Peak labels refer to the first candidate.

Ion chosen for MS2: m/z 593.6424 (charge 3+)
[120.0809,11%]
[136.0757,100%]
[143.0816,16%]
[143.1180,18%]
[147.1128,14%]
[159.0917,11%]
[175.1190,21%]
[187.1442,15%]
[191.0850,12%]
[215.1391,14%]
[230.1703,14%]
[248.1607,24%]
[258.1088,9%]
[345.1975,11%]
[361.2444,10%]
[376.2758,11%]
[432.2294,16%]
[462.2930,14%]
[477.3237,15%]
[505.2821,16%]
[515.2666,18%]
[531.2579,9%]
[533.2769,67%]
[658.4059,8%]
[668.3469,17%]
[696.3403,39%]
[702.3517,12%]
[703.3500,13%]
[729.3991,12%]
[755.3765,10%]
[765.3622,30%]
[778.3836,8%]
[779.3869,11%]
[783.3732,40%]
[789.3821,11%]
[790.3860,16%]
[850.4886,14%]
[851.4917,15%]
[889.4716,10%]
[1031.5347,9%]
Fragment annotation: 175.1190 = y1 +R | 778.3836 = y7 | 702.3517 = b4 | 789.3821 = b5 +S | 703.3500 = y6-H2O | 136.0757 = imm. Y | 230.1703 = cleaved tag
Match: (tmt)-EIDDSVLGQTGPYR
Assignment confidence: 90%
Modified residues: a TMT 6/10/11-plex tag on the N-terminus
Calculated monoisotopic mass: 1777.9049 Da
Precursor mass error: +0.2 ppm
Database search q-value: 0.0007
Taxon: Homo sapiens
Residues whose order the peaks leave open: E1-D4, V6-L7, G8-Y13

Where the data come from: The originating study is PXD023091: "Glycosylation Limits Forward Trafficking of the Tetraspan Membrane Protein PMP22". The sample analysed here came from Homo sapiens. Sample conditions: strain: HEK293; material: cell lysate; treatment: anti-myc co-immunoprecipitation (PMP22 bait); extract: anti-myc immunoprecipitate; method: TMT 6-plex, MudPIT LC-MS/MS. Peptides were produced with trypsin as the protease. The spectra were recorded with HCD fragmentation.